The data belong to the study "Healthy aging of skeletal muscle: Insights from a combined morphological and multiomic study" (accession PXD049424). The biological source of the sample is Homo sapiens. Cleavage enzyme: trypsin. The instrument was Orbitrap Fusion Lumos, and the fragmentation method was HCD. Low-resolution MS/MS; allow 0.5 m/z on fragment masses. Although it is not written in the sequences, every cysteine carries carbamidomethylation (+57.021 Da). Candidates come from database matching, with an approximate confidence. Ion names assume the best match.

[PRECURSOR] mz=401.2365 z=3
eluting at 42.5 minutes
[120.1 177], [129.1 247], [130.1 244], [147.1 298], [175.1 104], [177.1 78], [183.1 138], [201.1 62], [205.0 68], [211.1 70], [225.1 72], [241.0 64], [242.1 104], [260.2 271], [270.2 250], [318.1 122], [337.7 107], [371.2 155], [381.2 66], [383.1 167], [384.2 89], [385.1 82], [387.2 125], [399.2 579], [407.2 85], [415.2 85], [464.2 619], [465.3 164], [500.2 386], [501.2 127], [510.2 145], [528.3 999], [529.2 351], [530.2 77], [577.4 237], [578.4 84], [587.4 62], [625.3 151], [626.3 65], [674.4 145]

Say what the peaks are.
y1 +K (147.1), y2 +I (260.2), y3 +F (407.2), y4 +G (464.2), y5 +L (577.4), y6 +P (674.4), y6^2 (337.7), b2 +RL (270.2), b3 +E (399.2), b5 +EP (625.3), b3-H2O (381.2), b4-H2O (510.2), a3 (371.2), a4 (500.2), a1 or y1-H2O (129.1), a2 or y2-H2O (242.1), b4 or b9^2 (528.3), imm F (120.1), y4 13C (465.3), y5 13C (578.4), b5 13C (626.3)

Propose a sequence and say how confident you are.
RLEEPLGFIK
Confidence: confident, 99%
Competing matches: nothing close

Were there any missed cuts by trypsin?
1, on the C-terminal side of R1.

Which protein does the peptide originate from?
Synaptophysin-like protein 2 (SYPL2, Q5VXT5), residues 30 to 39.